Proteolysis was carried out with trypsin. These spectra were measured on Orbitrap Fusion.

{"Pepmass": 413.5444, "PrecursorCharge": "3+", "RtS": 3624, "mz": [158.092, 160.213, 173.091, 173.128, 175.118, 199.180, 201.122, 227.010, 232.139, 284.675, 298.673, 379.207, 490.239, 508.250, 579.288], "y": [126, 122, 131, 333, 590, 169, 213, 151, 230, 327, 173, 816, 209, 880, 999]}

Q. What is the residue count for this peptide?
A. The peptide is 11 residues long.

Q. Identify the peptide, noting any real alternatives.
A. VKDM(ox)GLAEFGR (0.99)

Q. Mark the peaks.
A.
y1	175.118
y2	232.139
y3	379.207
y4	508.250
y5	579.288
y1-NH3	158.092
y4-H2O	490.239

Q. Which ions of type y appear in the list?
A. y1, y2, y3, y4 and y5.

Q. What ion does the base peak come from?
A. The identity of the m/z 579.288 peak is y5: the last 5 residues (AEFGR), charge 1+.

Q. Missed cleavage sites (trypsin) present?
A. Missed sites: 1, after K2.

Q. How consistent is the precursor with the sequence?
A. The error is -0.9 ppm relative to the theoretical m/z of 413.5448.